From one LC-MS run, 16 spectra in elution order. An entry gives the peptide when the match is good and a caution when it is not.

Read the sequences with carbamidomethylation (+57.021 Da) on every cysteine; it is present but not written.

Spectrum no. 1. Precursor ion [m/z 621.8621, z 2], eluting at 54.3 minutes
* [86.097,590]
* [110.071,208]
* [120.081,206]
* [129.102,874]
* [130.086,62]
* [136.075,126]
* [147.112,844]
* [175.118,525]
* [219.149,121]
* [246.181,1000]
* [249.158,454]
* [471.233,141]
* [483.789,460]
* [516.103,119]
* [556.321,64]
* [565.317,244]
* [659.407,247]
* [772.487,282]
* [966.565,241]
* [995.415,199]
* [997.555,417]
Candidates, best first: {"IYGHLVAKDVK": "high"}
Modifications: none | Chemical formula: C58H95N15O15 | Theoretical neutral mass: 1241.7132 Da | Error: -2.9 ppm | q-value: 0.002 | Neutral mass: 1241.710 Da | Stretches of unproven order: G3-H4, V6-D9
Assignments: 246.181 [y2] | 129.102 [y1-H2O] | 147.112 [y1] | 86.097 [immonium L/I] | 483.789 [y9 2+] | 249.158 [a2] | 772.487 [y7] | 659.407 [y6] | 565.317 [y10 2+] | 966.565 [y9] | 110.071 [immonium H] | 471.233 [b4] | 136.075 [immonium Y] | 556.321 [y10-H2O 2+] | 130.086 [y1-NH3]

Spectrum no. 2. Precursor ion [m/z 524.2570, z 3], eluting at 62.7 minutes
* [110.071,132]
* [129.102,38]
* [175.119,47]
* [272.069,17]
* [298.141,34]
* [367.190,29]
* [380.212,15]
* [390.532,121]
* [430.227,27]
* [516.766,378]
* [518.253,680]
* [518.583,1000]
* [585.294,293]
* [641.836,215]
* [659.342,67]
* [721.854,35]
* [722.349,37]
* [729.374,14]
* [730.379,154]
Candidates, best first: {"QCLHGIERECLR": "very high"}
Modifications: only the fixed ones | Chemical formula: C63H107N23O20S2 | Theoretical neutral mass: 1569.7504 Da | Error: -0.8 ppm | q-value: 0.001 | Neutral mass: 1569.749 Da | Stretches of unproven order: G5-E7, R8-L11
Assignments: 518.583 [parent-NH3 3+] | 518.253 [parent-H2O 3+] | 516.766 [y8 2+] | 585.294 [y9 2+] | 641.836 [y10 2+] | 110.071 [immonium H] | 390.532 [y9 3+] | 175.119 [y1] | 722.349 [y11 2+ isotope] | 721.854 [y11 2+] | 367.190 [y5 2+] | 272.069 [b2-NH3]

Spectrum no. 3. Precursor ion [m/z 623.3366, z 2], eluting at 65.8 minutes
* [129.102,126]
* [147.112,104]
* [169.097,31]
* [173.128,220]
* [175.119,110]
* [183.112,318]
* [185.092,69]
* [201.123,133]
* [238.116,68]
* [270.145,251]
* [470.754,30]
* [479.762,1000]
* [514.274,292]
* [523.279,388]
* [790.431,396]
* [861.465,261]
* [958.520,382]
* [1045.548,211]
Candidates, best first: {"VTSPAGTTEAAIK": "high"}
Modifications: none | Chemical formula: C53H92N14O20 | Theoretical neutral mass: 1244.6612 Da | Error: -2.1 ppm | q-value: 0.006 | Neutral mass: 1244.659 Da | Stretches of unproven order: V1-T2, G6-I12
Assignments: 479.762 [y10 2+] | 790.431 [y8] | 523.279 [y11 2+] | 958.520 [y10] | 183.112 [b2-H2O] | 514.274 [y11-H2O 2+] | 861.465 [y9] | 270.145 [b3-H2O] | 173.128 [a2] | 1045.548 [y11] | 201.123 [b2] | 129.102 [y1-H2O] | 147.112 [y1] | 185.092 [internal SP] | 169.097 [internal PA] | 470.754 [y10-H2O 2+]

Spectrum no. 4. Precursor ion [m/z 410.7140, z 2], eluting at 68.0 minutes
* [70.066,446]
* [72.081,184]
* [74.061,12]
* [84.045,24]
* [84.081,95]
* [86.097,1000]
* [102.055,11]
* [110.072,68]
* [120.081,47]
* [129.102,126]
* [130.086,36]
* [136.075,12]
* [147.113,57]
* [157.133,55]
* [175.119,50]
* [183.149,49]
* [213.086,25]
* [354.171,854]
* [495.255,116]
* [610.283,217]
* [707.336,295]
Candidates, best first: {"LPDGSGFK": "high"}
Modifications: none | Chemical formula: C37H57N9O12 | Theoretical neutral mass: 819.4127 Da | Error: +0.9 ppm | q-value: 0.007 | Neutral mass: 819.413 Da | Stretches of unproven order: G4-F7
Assignments: 86.097 [immonium L/I] | 354.171 [y7 2+] | 70.066 [immonium P] | 707.336 [y7] | 610.283 [y6] | 129.102 [y1-H2O] | 495.255 [y5] | 84.081 [immonium K-NH3] | 147.113 [y1] | 183.149 [a2] | 120.081 [immonium F] | 130.086 [y1-NH3] | 213.086 [internal PD]

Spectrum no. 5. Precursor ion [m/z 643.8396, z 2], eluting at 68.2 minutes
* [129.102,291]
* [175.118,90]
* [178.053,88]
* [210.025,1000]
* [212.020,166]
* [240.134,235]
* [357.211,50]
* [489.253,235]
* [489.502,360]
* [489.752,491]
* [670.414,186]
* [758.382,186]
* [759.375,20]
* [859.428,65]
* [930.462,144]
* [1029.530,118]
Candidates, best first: {"EKVATPEWQAK": "high"}
Modifications: none | Chemical formula: C58H91N15O18 | Theoretical neutral mass: 1285.6667 Da | Error: -1.6 ppm | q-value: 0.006 | Neutral mass: 1285.665 Da | Stretches of unproven order: E1-K2, P6-K11
Assignments: 129.102 [y1-H2O] | 240.134 [b2-H2O] | 758.382 [y6] | 930.462 [y8] | 1029.530 [y9] | 859.428 [y7] | 357.211 [b3]

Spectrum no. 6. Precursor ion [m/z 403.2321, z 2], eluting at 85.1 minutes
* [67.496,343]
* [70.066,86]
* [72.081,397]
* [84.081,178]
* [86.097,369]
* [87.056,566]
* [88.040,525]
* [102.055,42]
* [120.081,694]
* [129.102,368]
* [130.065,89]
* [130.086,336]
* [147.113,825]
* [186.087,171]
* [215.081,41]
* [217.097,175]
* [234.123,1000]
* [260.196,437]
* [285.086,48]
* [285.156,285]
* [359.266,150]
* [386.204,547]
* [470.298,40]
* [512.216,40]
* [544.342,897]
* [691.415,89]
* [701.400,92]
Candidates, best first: {"NFGQVLK": "high"}
Modifications: none | Chemical formula: C37H60N10O10 | Theoretical neutral mass: 804.4494 Da | Error: +0.3 ppm | Neutral mass: 804.450 Da | Stretches of unproven order: G3-Q4
Assignments: 234.123 [a2] | 544.342 [y5] | 147.113 [y1] | 120.081 [immonium F] | 87.056 [a1] | 260.196 [y2] | 72.081 [immonium V] | 86.097 [immonium L/I] | 129.102 [y1-H2O] | 130.086 [y1-NH3] | 285.156 [internal GQV] | 84.081 [immonium K-NH3] | 186.087 [internal GQ] | 359.266 [y3] | 691.415 [y6] | 470.298 [y4-NH3]

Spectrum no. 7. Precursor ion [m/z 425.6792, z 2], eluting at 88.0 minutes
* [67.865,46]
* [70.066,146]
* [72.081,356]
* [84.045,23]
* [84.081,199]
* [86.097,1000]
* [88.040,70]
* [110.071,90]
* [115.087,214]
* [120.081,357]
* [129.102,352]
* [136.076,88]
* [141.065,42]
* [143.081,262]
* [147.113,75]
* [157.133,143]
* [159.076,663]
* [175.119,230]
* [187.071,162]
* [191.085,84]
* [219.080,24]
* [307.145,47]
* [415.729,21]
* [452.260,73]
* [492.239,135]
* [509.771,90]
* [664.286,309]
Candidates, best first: none found
Neutral mass: 849.344 Da

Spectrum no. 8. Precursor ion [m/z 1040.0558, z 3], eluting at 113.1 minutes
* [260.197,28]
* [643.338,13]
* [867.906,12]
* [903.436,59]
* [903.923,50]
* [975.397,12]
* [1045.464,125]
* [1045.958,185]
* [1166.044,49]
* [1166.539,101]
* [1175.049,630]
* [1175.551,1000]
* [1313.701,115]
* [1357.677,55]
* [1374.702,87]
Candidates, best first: not identified
Neutral mass: 3117.146 Da

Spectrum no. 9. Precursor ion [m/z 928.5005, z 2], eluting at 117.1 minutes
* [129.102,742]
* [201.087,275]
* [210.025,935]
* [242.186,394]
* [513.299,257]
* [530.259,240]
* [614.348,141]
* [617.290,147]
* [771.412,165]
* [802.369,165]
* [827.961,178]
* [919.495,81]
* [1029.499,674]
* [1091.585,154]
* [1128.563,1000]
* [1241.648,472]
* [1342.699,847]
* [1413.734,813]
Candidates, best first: unknown
Neutral mass: 1854.986 Da

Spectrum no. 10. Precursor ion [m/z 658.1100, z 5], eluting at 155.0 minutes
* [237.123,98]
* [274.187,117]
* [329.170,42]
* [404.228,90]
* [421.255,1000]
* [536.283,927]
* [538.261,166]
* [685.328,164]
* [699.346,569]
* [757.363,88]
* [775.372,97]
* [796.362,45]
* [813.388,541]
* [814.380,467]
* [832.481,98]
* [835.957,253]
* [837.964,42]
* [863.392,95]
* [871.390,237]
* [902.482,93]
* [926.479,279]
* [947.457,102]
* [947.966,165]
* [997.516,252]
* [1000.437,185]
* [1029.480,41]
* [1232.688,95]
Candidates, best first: not identified
Neutral mass: 3285.514 Da

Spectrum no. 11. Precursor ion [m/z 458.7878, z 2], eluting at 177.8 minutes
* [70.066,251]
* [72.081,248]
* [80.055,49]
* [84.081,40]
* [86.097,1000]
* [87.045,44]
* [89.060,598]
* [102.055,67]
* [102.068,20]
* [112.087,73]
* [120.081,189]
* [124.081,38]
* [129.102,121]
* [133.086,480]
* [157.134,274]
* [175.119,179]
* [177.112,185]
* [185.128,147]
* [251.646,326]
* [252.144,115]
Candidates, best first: no peptide assigned
Neutral mass: 915.561 Da

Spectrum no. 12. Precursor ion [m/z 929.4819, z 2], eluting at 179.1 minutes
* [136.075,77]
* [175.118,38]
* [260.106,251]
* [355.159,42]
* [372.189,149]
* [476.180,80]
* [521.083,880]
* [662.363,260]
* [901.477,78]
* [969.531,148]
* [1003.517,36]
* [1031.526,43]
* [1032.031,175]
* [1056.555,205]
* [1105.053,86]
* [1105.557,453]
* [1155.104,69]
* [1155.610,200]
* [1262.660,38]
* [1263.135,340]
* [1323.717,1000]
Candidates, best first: {"QTAAYPAVSPGGWNLIGR": "high"}
Modifications: none | Chemical formula: C84H128N24O24 | Theoretical neutral mass: 1856.9533 Da | Error: -2.2 ppm | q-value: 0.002 | Neutral mass: 1856.949 Da | Stretches of unproven order: Q1-A4, P6-A7, P10-G17
Assignments: 1323.717 [y13] | 662.363 [y13 2+] | 1056.555 [y10] | 1155.610 [y11] | 372.189 [b4] | 969.531 [y9] | 136.075 [immonium Y] | 355.159 [b4-NH3] | 175.118 [y1]

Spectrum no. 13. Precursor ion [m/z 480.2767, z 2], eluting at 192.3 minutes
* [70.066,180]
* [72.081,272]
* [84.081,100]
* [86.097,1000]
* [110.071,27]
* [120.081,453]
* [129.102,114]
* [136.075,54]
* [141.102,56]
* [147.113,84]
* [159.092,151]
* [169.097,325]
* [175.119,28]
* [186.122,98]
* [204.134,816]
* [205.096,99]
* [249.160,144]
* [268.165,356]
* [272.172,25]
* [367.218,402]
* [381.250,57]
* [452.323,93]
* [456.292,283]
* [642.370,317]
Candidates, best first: {"FGLWALPR": "moderate"}
Neutral mass: 958.539 Da
Assignments: 86.097 [immonium L/I] | 120.081 [immonium F] | 642.370 [y5] | 456.292 [y4] | 70.066 [immonium P] | 159.092 [immonium W] | 205.096 [b2] | 175.119 [y1] | 272.172 [y2]

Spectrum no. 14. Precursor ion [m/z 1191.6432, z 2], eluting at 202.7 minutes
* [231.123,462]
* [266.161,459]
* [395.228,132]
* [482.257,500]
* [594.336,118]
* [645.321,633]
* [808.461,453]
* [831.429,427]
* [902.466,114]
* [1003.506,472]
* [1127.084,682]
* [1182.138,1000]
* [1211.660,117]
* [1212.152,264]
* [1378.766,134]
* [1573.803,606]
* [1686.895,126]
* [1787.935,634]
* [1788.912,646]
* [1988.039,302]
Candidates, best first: unassigned
Neutral mass: 2381.272 Da

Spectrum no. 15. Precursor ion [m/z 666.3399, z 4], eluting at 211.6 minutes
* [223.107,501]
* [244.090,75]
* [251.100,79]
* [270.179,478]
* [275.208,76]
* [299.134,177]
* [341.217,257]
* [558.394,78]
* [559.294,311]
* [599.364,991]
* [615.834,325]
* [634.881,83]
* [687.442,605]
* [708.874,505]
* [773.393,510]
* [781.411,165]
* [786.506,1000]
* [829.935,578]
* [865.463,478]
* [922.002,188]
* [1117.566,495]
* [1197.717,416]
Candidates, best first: {"ASYSMEFSKYAEAPSNIVEALVKK": "high"}
Modifications: none | Chemical formula: C120H188N28O38S | Theoretical neutral mass: 2661.3360 Da | Error: -2.1 ppm | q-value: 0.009 | Neutral mass: 2661.330 Da | Stretches of unproven order: A1-E12, P14-I17, A20-V22
Assignments: 786.506 [y7] | 599.364 [y11 2+] | 687.442 [y6] | 1197.717 [y11] | 299.134 [internal PSN] | 634.881 [y12 2+] | 558.394 [y5] | 275.208 [y2]

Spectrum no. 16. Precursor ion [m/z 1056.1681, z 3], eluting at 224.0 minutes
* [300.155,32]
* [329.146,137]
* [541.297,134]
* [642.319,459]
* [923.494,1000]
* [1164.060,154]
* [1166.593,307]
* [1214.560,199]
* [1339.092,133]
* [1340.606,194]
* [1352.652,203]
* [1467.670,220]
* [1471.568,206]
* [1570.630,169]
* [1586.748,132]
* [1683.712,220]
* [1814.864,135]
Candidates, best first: {"EAVANNCGRLEWSVLDWNEPAIGFYQK": "high"}
Modifications: only the fixed ones | Chemical formula: C142H208N38O43S | Theoretical neutral mass: 3165.4978 Da | Error: -4.8 ppm | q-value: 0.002 | Neutral mass: 3165.482 Da | Stretches of unproven order: E1-V3, A4-E11, W12-V14, N18-E19, P20-I22, G23-K27
Assignments: 923.494 [y8] | 642.319 [y5] | 1166.593 [y10] | 1467.670 [y12] | 1352.652 [y11] | 1214.560 [b11] | 1814.864 [b16] | 1586.748 [b14] | 300.155 [b3]

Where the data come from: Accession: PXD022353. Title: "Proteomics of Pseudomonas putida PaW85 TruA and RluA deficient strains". Species sampled: Pseudomonas putida KT2440. The sample: strain: PaW85 (KT2440 isogenic); material: whole cells; genotype: truA deletion; medium: M9 glucose + casamino acids; time: mid-log phase. Digestion of the proteins employed trypsin. The mass spectrometer used for acquisition was LTQ Orbitrap XL.